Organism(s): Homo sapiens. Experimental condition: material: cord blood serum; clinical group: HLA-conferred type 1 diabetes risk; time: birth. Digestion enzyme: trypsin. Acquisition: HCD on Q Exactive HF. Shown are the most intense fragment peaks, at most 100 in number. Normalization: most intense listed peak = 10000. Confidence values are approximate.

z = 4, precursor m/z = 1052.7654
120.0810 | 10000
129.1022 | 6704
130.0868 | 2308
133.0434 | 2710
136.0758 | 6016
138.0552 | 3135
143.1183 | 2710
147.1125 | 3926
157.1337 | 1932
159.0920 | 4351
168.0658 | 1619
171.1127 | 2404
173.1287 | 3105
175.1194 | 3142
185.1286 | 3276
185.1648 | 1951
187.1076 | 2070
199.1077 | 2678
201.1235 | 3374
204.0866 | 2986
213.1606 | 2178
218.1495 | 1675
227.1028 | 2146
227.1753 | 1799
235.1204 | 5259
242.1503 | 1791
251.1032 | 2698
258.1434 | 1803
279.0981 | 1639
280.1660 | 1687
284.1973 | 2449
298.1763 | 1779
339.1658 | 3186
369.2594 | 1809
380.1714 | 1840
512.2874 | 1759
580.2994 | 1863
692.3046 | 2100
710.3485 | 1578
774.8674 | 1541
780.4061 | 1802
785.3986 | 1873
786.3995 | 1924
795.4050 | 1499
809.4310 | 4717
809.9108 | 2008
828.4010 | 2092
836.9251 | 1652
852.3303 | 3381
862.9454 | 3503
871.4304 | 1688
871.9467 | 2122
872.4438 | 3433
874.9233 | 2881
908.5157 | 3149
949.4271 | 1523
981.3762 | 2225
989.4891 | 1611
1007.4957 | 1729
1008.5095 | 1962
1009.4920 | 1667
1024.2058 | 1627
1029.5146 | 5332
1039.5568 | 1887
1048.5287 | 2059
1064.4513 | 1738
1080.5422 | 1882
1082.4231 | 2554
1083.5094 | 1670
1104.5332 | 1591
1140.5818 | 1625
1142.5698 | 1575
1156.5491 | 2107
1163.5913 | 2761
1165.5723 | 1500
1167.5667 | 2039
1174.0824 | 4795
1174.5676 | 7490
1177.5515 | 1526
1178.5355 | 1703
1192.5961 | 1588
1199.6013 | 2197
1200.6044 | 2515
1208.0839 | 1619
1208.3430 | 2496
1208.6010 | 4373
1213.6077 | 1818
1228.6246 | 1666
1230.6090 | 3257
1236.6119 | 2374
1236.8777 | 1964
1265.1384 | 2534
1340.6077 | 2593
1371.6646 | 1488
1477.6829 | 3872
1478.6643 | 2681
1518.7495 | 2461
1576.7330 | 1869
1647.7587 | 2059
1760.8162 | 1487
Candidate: LKHLIVTPSGC(+57.02)GEQN(-17.03)MIGMTPTVIAVHYLDETEQWEK
Est. probability: 25%
Alternatives: LKHLIVTPSGC(+57.02)GEQ(-17.03)NMIGMTPTVIAVHYLDETEQWEK (prob. 10%)
Measured neutral mass: 4207.032 Da
Ion assignments under the best match:
- y1-18, 129.10
- y1-17, 130.09
- imm C(cam), 133.04
- imm Y, 136.08
- y1, 147.11
- imm W, 159.09
- y2-18, 258.14
- internal VTP-18, 280.17
- internal VIA, 284.20
- internal VTP, 298.18
- b16(2+), 874.92
- y7, 949.43
- y17(2+), 1029.51
- precursor-17(4+), 1048.53
- y8, 1064.45
- y20-17(2+), 1165.57
- y20(2+), 1174.08
- y9, 1177.55
- y21(2+), 1230.61
- y10, 1340.61
- y11, 1477.68
- y12, 1576.73
- y13, 1647.76
- y14, 1760.82